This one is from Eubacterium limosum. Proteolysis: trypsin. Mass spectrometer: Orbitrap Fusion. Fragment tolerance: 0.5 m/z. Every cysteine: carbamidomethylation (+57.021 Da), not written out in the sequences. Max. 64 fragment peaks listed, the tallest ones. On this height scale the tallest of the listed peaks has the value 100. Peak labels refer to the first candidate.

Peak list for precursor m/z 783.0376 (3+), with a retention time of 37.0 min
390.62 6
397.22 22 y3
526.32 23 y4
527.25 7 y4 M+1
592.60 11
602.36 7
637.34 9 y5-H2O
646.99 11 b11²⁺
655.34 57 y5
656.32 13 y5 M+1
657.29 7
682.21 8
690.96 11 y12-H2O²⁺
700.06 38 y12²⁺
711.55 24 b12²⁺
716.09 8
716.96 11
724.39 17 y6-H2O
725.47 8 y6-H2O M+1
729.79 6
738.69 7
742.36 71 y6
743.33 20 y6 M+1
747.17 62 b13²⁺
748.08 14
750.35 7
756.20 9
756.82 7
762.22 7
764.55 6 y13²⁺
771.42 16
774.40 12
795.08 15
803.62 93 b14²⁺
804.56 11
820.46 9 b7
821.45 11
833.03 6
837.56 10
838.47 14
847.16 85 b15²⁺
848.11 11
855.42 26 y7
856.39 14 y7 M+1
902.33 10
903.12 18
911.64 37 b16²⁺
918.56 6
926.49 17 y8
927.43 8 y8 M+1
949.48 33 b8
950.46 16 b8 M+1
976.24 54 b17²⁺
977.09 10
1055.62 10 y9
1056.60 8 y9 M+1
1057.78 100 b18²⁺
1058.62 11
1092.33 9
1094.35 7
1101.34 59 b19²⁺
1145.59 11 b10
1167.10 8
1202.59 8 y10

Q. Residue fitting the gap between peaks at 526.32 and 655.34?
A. The interval measures 129.02 and matches glutamate (E), residue mass 129.04.

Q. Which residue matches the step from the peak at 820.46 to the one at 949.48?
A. The spacing comes out at 129.02. That corresponds to glutamate (E), residue mass 129.04.

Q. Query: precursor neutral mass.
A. 2346.091 Da = 3 × (m/z − 1.00728).

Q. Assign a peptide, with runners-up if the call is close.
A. KNDYADLEPVFEALSEEYSK (0.99)